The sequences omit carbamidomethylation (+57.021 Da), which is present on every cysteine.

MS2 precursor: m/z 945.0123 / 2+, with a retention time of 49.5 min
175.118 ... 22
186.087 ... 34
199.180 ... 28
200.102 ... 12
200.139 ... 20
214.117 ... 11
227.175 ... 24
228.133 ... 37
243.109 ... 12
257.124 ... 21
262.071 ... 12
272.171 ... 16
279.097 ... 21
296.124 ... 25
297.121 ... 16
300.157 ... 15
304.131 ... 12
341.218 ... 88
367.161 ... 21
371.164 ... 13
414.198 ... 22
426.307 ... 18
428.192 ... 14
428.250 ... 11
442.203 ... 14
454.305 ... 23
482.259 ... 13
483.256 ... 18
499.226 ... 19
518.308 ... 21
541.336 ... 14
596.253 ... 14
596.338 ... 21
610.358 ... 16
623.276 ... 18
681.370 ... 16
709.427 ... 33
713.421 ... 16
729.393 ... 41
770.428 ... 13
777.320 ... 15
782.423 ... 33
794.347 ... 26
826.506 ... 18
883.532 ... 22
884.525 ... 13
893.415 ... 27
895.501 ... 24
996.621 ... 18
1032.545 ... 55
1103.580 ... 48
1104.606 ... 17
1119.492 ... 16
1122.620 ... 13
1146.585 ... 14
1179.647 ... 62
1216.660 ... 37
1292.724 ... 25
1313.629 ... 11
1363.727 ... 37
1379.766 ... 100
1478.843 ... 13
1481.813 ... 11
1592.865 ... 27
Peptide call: IINISSVVGLVGNAGQANY
P(correct): 99%
Modified residues: none; Molecular formula: C83H137N23O27; Calculated mass: 1888.0054 Da; Mass error: +2.4 ppm; Bond coverage: 11 of 18; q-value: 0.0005; Neutral mass: 1888.010 Da
Labelled peaks: {"y2": 296.124, "y3": 367.161, "y6": 623.276, "y8": 794.347, "y9": 893.415, "b2": 227.175, "b3": 341.218, "b4": 454.305, "b5": 541.336, "b8": 826.506, "b9": 883.532, "b10": 996.621, "y2-NH3": 279.097, "y8-NH3": 777.320, "b6-H2O": 610.358, "b7-H2O": 709.427, "a2": 199.180, "a4": 426.307, "internal GNA": 243.109, "internal AGQ": 257.124, "internal INIS": 428.250}

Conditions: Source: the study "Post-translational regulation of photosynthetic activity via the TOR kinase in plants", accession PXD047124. In terms of species, the sample is from Nicotiana benthamiana. Experimental condition: material: leaf; treatment: biotin labelling; time: 2 h; extract: streptavidin enrichment of biotinylated proteins. Protease for the digest: trypsin. The spectra come from Q Exactive, and fragmentation was by HCD.